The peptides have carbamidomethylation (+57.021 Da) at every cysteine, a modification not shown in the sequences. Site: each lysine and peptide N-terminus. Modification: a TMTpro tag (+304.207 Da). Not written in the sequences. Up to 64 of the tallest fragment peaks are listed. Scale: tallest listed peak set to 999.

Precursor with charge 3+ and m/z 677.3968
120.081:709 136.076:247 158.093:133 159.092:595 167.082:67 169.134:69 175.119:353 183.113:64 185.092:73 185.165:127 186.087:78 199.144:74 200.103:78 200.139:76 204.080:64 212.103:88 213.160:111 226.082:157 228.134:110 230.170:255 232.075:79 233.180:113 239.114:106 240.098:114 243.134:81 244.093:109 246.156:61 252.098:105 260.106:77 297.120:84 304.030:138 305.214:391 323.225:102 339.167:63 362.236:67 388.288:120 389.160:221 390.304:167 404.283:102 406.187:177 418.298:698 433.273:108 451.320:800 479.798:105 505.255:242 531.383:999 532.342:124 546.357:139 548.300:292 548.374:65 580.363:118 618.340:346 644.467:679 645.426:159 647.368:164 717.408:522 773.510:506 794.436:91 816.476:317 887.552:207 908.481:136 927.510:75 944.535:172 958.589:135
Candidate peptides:
1. LLLENAQQVVLVCAR	very high, 99%
PTMs: only the fixed ones; Precursor error: +0.3 ppm; Matched intensity: 58%; Cleavages seen: 14 of 14; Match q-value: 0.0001; Order not fixed by the main ion series: none
Explained peaks:
120.081 709 unassigned
136.076 247 unassigned
158.093 133 y1-NH3
159.092 595 unassigned
167.082 67 unassigned
169.134 69 unassigned
175.119 353 y1
183.113 64 unassigned
185.092 73 unassigned
185.165 127 internal-VL-CO
186.087 78 internal-NA
199.144 74 internal-VV
200.103 78 internal-AQ
200.139 76 internal-QV-CO
204.080 64 internal-CA-CO
212.103 88 unassigned
213.160 111 internal-VL
226.082 157 internal-EN-H2O
228.134 110 internal-QV
230.170 255 unassigned
232.075 79 internal-CA
233.180 113 unassigned
239.114 106 unassigned
240.098 114 unassigned
243.134 81 internal-LE
244.093 109 internal-EN
246.156 61 y2
252.098 105 unassigned
260.106 77 internal-VC
297.120 84 unassigned
304.030 138 unassigned
305.214 391 intact tag
323.225 102 unassigned
339.167 63 unassigned
362.236 67 unassigned
388.288 120 unassigned
389.160 221 y3-NH3
390.304 167 a1
404.283 102 unassigned
406.187 177 y3
418.298 698 b1
433.273 108 unassigned
451.320 800 unassigned
479.798 105 unassigned
505.255 242 y4
531.383 999 b2
532.342 124 unassigned
546.357 139 unassigned
548.300 292 unassigned
548.374 65 unassigned
580.363 118 unassigned
618.340 346 y5
644.467 679 b3
645.426 159 unassigned
647.368 164 unassigned
717.408 522 y6
773.510 506 b4
794.436 91 unassigned
816.476 317 y7
887.552 207 b5
908.481 136 unassigned
927.510 75 y8-NH3
944.535 172 y8
958.589 135 b6

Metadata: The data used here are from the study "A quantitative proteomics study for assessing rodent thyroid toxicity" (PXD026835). Sampled organism(s): Rattus norvegicus. Recorded for this sample: strain: Wistar (RjHan:WI), male; material: liver; fraction: 2. Protease used: trypsin. Precursors were fragmented using HCD; instrument: Q Exactive HF.